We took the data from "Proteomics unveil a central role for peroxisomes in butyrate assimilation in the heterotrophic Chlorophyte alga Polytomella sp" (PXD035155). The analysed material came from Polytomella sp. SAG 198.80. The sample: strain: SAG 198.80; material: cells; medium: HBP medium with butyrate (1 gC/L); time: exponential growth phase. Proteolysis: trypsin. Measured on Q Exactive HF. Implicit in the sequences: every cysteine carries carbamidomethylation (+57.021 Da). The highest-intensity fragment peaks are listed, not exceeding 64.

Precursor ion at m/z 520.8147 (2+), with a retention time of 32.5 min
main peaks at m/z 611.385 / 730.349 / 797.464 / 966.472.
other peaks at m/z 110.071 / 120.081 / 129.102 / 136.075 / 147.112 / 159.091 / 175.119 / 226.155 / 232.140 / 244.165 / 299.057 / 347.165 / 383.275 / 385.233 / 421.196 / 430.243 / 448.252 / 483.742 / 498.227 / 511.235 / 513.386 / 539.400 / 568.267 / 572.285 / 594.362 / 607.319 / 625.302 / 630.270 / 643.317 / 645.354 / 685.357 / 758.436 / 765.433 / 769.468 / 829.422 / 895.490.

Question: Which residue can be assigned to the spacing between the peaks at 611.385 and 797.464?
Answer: The residue mass of tryptophan (W) is 186.079, which matches the gap of 186.079.

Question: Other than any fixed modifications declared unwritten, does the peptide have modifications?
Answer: The answer is no.

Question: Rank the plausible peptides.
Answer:
  RLLLDWPK	0.95

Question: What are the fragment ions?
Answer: 147.112 [y1]; 244.165 [y2]; 430.243 [y3]; 383.275 [b3]; 611.385 [b5]; 797.464 [b6]; 129.102 [y1-H2O]; 226.155 [y2-H2O]; 594.362 [b5-NH3]; 769.468 [a6]; 159.091 [Imm-W]
Another precursor seems to contribute: TPNPWHVSFSYAR (3+, m/z 521.26): 175.119 [y1]; 643.317 [y5]; 730.349 [y6]; 829.422 [y7]; 966.472 [y8]